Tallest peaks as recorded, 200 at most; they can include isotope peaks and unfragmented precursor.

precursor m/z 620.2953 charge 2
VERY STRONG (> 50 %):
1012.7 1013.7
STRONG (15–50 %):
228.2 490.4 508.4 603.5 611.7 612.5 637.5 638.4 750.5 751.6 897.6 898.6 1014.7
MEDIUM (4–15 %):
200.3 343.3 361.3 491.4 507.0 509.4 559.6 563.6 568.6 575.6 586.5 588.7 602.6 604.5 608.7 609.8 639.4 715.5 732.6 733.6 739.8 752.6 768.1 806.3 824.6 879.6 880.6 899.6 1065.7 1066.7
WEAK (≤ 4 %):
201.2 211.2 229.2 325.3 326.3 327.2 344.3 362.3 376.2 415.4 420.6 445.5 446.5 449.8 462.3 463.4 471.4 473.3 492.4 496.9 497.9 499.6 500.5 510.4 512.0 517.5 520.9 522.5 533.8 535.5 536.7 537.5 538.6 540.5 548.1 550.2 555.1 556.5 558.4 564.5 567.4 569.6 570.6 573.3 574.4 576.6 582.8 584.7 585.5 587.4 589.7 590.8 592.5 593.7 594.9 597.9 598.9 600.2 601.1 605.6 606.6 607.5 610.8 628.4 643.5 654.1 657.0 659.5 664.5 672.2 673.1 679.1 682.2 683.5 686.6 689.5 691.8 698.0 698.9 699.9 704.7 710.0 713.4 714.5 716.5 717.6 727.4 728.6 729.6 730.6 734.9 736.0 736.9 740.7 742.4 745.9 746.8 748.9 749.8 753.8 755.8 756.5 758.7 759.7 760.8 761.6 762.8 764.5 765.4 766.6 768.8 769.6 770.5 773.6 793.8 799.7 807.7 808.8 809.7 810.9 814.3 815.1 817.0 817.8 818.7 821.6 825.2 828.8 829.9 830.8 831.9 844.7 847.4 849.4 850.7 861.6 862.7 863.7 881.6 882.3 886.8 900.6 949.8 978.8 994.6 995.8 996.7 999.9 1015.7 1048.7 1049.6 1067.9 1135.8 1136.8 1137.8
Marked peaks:
y_2	361.3
y_3	508.4
y_4	637.5
y_5	750.5
y_6	897.6
y_7	1012.7
y_8 2+	563.6
b_2	228.2
b_3	343.3
b_5	603.5
b_6	732.6
b_7	879.6
b_8	1065.7
b_2-NH3	211.2
b_5-NH3	586.5
b_6-NH3	715.5
b_8-NH3	1048.7
a_2	200.3
b_4 or y_3-H2O	490.4
prec-H2O 2+	611.7
y_2 M+1	362.3
y_3 M+1	509.4
b_5-NH3 M+1	587.4
b_5 M+1	604.5
y_4 M+1	638.4
y_7 M+1	1013.7
b_8-NH3 M+1	1049.6
Peptide candidates:
#1 NLDFLEM[Oxidation]WR (secure)
Modifications: oxidation on M7
Monoisotopic mass: 1238.5754 Da
Precursor error: +0.5 ppm
Share of listed intensity explained: 54%
Neutral mass: 1238.576 Da
Stretches of unproven order: none

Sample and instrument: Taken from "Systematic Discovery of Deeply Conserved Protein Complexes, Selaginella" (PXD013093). Organism(s): Selaginella moellendorffii. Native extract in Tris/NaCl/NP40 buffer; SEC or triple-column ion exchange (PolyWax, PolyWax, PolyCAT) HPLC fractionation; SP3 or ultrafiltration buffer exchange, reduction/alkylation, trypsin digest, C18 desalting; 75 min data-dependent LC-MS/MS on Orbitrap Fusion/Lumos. Recorded for this sample: run type: fraction series; material: green tissue; extract: native protein extract, size exclusion chromatography; fraction: SEC fraction 23. Protease used: trypsin. For these measurements the instrument was Orbitrap Fusion Lumos. Expect fragment mass errors of up to 0.5 m/z.